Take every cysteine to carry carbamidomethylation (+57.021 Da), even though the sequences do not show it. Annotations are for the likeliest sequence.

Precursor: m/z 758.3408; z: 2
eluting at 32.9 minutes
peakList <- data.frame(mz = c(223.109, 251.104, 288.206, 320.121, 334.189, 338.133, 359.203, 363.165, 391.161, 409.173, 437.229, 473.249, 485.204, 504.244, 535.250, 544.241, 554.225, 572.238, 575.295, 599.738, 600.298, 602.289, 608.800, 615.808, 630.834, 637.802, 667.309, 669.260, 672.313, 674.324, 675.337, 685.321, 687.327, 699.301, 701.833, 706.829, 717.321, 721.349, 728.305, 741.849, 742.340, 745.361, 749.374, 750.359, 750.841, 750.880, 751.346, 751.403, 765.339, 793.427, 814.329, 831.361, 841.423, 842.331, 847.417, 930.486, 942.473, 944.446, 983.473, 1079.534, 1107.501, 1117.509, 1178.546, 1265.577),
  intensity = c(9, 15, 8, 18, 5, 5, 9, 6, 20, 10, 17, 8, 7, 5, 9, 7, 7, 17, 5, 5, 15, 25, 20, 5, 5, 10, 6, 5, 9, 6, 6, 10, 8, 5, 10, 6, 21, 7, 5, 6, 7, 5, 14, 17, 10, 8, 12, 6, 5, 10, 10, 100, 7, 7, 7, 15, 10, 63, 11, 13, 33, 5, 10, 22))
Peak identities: 223.109 [a2]; 251.104 [b2]; 320.121 [b3-H2O]; 338.133 [b3]; 359.203 [y3]; 391.161 [b4-H2O]; 409.173 [b4]; 473.249 [y4]; 485.204 [int(YSAY)]; 544.241 [a5]; 554.225 [b5-H2O]; 572.238 [b5]; 602.289 [y5]; 667.309 [b6-H2O]; 685.321 [b6]; 699.301 [y6-H2O]; 717.321 [y6]; 814.329 [y7-NH3]; 831.361 [y7]; 944.446 [y8]; 1107.501 [y9]; 1178.546 [y10]; 1265.577 [y11]
Proposed sequence: SYSAYLNDENSPR
Chance of being right: 99%
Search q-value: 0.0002
Order not shown by the fragments: S1-Y2, S11-R13

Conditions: The sample under study is from Adineta vaga. Experimental condition: material: whole animal soluble protein extract. For digestion, trypsin was used. The instrument in this experiment was timsTOF Pro.